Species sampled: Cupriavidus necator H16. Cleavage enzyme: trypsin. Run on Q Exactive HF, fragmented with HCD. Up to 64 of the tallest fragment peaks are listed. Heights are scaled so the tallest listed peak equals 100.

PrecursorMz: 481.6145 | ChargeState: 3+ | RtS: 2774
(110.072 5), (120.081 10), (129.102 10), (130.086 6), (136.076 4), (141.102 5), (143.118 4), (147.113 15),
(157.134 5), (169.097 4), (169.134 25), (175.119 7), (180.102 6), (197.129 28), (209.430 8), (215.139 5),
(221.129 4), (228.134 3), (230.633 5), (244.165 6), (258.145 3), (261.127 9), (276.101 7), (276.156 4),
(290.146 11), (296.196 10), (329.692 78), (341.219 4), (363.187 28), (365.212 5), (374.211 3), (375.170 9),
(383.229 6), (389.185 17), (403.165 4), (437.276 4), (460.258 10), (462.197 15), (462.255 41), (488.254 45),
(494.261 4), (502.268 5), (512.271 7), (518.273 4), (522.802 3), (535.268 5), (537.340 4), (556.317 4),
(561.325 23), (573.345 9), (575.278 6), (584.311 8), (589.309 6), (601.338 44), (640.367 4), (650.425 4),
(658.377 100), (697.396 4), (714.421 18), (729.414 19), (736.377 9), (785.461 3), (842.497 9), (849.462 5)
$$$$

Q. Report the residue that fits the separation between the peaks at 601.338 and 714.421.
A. The interval measures 113.083 and matches leucine or isoleucine (L/I), residue mass 113.084.

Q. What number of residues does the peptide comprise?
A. 13 amino acid residues.

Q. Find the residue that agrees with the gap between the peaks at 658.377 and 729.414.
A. A gap of 71.037 fits alanine (A), residue mass 71.037.

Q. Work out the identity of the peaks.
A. 129.102 is y1-H2O | 130.086 is y1-NH3 | 141.102 is int. AP-CO | 147.113 is y1 | 169.097 is int. AP | 197.129 is b2-CH4SO | 228.134 is int. QV | 258.145 is y2-H2O | 261.127 is b2 | 276.101 is int. M(ox)Q | 276.156 is y2 | 296.196 is int. PVV | 329.692 is y6++ | 341.219 is int. QVL | 363.187 is y3 | 365.212 is y7++ | 375.170 is int. M(ox)QV | 383.229 is int. PVVS | 389.185 is b3 | 460.258 is a4 | 462.255 is y4 | 488.254 is b4 | 512.271 is int. PVVSE | 537.340 is b5-CH4SO | 561.325 is y5 | 573.345 is a5 | 584.311 is b5-NH3 | 601.338 is b5 | 640.367 is y6-H2O | 650.425 is b6-CH4SO | 658.377 is y6 | 697.396 is b6-NH3 | 714.421 is b6 | 729.414 is y7 | 785.461 is b7 | 842.497 is y8

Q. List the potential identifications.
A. LM(ox)QVLLAPVVSEK
Estimated confidence: 0.99

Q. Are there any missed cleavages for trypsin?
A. The peptide contains none.

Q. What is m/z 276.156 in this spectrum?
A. m/z 276.156 is labelled y2, which refers to the last 2 residues (EK), charge 1+.